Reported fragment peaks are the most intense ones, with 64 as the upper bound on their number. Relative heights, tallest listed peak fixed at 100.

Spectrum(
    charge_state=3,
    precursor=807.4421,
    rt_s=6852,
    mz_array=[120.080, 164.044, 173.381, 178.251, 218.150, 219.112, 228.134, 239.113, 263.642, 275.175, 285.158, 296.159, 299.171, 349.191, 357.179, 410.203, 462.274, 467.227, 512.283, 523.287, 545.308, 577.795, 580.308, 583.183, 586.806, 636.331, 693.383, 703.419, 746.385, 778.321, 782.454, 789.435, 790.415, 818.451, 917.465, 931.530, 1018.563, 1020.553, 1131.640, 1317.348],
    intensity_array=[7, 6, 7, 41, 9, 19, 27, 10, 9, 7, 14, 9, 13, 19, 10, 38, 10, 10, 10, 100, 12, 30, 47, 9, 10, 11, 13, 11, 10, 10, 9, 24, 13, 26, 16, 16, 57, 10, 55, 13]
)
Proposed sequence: FAINVATEAATTVLSIDQIIMAK
Assignment confidence: high, 99%
Modifications: none
Theoretical neutral mass: 2419.3032 Da
Mass error: +0.5 ppm
Matched intensity: 38%
Bonds covered: 11 of 22
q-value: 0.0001
Neutral mass: 2419.304 Da
Order taken from the database: F1-A2, I3-V5, A6-A9, A10-V13, Q18-I19, A22-K23
Assignments: 218.150 (y2); 349.191 (y3); 462.274 (y4); 703.419 (y6); 818.451 (y7); 931.530 (y8); 1018.563 (y9); 1131.640 (y10); 219.112 (b2); 545.308 (b5); 917.465 (b9); 285.158 (internal-NVA); 299.171 (internal-AIN); 357.179 (internal-IDQ); 120.080 (Imm-F)

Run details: Experimental condition: organism: Saccharomyces cerevisiae. Protein digestion was performed with trypsin. Tandem mass spectra were obtained by HCD.